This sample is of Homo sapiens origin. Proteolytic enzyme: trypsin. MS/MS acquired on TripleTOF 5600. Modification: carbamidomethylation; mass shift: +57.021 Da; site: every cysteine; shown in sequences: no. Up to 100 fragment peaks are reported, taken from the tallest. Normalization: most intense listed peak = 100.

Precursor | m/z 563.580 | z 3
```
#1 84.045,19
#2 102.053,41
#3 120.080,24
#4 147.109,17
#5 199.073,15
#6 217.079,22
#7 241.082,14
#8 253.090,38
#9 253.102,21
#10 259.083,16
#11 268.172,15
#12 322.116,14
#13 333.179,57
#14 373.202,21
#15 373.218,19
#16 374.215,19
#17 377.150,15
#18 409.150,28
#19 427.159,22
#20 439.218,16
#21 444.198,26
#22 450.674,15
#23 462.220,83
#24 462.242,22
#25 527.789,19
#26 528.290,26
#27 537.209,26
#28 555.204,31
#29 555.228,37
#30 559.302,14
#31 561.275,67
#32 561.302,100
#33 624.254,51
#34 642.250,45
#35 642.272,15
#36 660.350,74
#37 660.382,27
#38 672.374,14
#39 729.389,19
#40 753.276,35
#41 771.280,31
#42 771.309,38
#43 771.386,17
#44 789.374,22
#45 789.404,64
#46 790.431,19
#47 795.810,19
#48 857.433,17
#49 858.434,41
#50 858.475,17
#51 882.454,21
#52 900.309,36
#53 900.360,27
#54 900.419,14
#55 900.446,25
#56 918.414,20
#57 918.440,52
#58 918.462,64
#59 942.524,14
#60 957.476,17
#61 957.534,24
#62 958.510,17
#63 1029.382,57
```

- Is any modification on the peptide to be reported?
  No, there is none to report.

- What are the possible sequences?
  DHSSQSEEEVVEGEK (near certain, 99%)

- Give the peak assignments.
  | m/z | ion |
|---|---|
| 84.045 | immonium E-H2O |
| 253.090 | b2 |
| 322.116 | b3-H2O |
| 333.179 | y3 |
| 377.150 | b7-H2O(2+) |
| 409.150 | b4-H2O |
| 427.159 | b4 |
| 450.674 | b8(2+) |
| 462.220 | y4 |
| 537.209 | b5-H2O |
| 642.250 | b6 |
| 660.350 | y6 |
| 753.276 | b7-H2O |
| 771.280 | b7 |
| 771.386 | y7-H2O |
| 789.404 | y7 |
| 900.419 | y8-H2O |
| 918.440 | y8 |
| 1029.382 | b9 |

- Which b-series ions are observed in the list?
  b2, b4, b6, b7, b8 and b9.

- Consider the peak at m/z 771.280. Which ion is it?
  m/z 771.280 is due to b7, that is, the first 7 residues (DHSSQSE), charge 1+.

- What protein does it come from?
  BCL2/adenovirus E1B 19 kDa protein-interacting protein 3-like (BNIP3L, O60238), residues 115 to 129.

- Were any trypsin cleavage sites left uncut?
  None were missed.